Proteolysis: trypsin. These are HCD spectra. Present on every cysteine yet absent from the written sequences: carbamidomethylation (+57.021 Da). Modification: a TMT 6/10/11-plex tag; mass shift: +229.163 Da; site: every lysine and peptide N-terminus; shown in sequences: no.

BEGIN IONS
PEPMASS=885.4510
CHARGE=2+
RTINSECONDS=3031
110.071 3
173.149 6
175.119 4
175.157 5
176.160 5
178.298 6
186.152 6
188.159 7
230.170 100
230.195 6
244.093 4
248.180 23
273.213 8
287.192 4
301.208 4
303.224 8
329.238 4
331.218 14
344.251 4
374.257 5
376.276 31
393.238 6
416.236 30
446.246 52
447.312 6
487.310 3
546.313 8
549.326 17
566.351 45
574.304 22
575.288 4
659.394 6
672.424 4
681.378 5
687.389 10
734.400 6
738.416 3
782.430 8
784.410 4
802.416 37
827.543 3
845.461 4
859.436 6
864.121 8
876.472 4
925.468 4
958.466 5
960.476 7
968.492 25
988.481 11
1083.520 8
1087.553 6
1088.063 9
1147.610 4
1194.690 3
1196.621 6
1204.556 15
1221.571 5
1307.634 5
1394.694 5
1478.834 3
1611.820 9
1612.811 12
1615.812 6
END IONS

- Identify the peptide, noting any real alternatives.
    TDQLDGETDW(kyn)K 0.90

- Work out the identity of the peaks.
  230.17 intact tag; 244.09 internal DQ; 303.22 a1; 331.22 b1; 376.28 y1; 446.25 b2; 546.31 a3; 549.33 y2-NH3; 566.35 y2; 574.30 b3; 659.39 a4; 681.38 y3; 687.39 b4; 782.43 y4; 784.41 b5-H2O; 802.42 b5; 859.44 b6; 968.49 y6; 988.48 b7; 1083.52 y7; 1204.56 b9; 1307.63 y9-NH3

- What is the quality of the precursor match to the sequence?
  Expected m/z 885.4515; deviation -0.6 ppm.

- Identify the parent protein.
  Probable phospholipid-transporting ATPase IIA (ATP9A, O75110, Homo sapiens), residues 189 to 199 (not unique: other genes encoding it, 3).

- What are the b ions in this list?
  b1, b2, b3, b4, b5, b6, b7 and b9.